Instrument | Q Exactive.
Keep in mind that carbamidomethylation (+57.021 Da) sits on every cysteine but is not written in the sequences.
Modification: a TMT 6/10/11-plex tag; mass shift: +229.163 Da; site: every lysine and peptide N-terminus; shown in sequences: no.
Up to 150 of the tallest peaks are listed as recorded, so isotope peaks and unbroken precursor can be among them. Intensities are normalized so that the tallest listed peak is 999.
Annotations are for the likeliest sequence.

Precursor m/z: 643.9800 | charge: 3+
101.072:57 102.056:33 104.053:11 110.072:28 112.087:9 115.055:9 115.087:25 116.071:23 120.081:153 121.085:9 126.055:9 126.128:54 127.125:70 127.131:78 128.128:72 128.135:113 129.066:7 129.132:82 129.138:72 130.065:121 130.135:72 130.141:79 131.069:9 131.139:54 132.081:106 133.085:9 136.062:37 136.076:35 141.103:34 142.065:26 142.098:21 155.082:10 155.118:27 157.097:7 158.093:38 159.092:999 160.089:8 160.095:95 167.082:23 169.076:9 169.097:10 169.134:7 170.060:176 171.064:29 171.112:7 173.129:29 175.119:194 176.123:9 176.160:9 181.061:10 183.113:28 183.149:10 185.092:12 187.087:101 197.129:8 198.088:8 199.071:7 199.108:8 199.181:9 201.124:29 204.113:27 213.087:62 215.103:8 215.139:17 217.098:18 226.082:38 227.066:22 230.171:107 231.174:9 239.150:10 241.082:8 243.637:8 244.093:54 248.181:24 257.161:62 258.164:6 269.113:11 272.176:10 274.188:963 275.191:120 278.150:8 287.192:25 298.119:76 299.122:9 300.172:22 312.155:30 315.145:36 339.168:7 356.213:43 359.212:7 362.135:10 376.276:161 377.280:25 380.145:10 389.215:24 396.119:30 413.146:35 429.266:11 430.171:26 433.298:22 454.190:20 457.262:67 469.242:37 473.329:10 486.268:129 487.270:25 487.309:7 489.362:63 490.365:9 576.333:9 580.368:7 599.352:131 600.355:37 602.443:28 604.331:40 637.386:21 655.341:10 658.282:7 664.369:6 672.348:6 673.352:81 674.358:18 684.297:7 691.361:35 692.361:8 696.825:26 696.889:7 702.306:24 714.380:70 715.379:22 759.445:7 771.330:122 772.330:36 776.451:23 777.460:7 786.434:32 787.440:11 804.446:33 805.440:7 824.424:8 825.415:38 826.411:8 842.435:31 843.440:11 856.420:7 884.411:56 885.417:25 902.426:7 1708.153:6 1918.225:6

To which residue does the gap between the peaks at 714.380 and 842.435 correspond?
A residue mass of 128.059, that of glutamine (Q), matches the observed gap of 128.055.

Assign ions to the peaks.
175.119: y1+ +R
274.188: y2+ +V
389.215: y3+ +D
486.268: y4+ +P
243.637: y4++
599.352: y5+ +I
714.380: y6+ +D
842.435: y7+ +Q
287.192: b1+ +G
454.190: b2+ +S(ph)
702.306: b4+ +TF
902.426: b6+ +SL
158.093: y1-NH3+
257.161: y2-NH3+
469.242: y4-NH3+
824.424: y7-H2O+
825.415: y7-NH3+
356.213: b2-H3PO4+
457.262: b3-H3PO4+
604.331: b4-H3PO4+
684.297: b4-H2O+
691.361: b5-H3PO4+
771.330: b5-H2O+
804.446: b6-H3PO4+
884.411: b6-H2O+
173.129: internal-SL-CO
183.113: internal-SL-H2O
185.092: internal-PD-CO
201.124: internal-SL
213.087: internal-PD
215.103: internal-DV
244.093: internal-QD
272.176: internal-LW-CO
300.172: internal-LW
312.155: internal-PDV
315.145: internal-WQ
430.171: internal-WQD
101.072: imm(Q)
112.087: imm(R-NH3)
120.081: imm(F)
159.092: imm(W)
230.171: tag ion
126.128: reporter ion
127.125: reporter ion
127.131: reporter ion
128.128: reporter ion
128.135: reporter ion
129.132: reporter ion
129.138: reporter ion
130.135: reporter ion
130.141: reporter ion
131.139: reporter ion
121.085: imm(F) isotope
160.095: imm(W) isotope
176.123: y1+ isotope
231.174: tag ion isotope
258.164: y2-NH3+ isotope
275.191: y2+ isotope
487.270: y4+ isotope
600.355: y5+ isotope
692.361: b5-H3PO4+ isotope
715.379: y6+ isotope
772.330: b5-H2O+ isotope
805.440: b6-H3PO4+ isotope
826.411: y7-NH3+ isotope
843.440: y7+ isotope
885.417: b6-H2O+ isotope

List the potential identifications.
GS(ph)TFSLWQDIPDVR [highly likely]

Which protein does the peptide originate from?
Rho guanine nucleotide exchange factor 19 (ARHGEF19, Q8IW93), residues 349 to 362.

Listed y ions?
y1, y2, y3, y4, y5, y6 and y7.

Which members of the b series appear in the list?
b1, b2, b4 and b6.